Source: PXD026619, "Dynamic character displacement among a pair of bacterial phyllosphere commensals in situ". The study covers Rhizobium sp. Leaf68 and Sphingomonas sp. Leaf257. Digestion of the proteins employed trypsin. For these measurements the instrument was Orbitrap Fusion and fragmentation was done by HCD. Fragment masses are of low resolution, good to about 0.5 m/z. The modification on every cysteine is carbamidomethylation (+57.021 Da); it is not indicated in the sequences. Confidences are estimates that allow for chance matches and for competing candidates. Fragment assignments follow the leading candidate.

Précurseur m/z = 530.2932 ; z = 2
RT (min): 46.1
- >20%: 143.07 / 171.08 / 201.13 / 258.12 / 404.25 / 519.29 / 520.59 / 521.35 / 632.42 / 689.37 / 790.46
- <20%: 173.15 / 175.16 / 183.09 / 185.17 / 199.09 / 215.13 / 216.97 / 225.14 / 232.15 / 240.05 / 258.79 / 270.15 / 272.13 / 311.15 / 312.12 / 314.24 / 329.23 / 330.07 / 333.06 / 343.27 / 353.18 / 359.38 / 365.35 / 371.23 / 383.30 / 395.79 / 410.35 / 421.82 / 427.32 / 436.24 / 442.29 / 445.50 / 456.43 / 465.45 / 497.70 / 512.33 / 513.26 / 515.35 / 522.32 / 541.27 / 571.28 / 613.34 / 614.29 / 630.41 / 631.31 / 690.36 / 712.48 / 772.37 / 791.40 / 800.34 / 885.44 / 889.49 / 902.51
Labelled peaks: y1 175.16, y2 232.15, y3 333.06, y4 404.25, y5 519.29, y6 632.42, y7 689.37, y8 790.46, y9 889.49, b2 171.08, b3 270.15, b4 371.23, b6 541.27, b10 885.44, y2-NH3 215.13, y6-H2O 614.29, y8-H2O 772.37, b4-H2O 353.18, b5-H2O 410.35, a2 143.07, a4 343.27, prec-H2O^2+ 521.35, y7 iso1 690.36, y8 iso1 791.40
Top candidate: GLVTGLDATGR (99%)
Molecular formula: C44H78N14O16 | Theoretical neutral mass: 1058.5720 Da | Explained intensity: 66% | Backbone bonds with an ion: 9 of 10 | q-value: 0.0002 | From protein: Protein GrpE (grpE, A0ABU5LU01) | Neutral mass: 1058.572 Da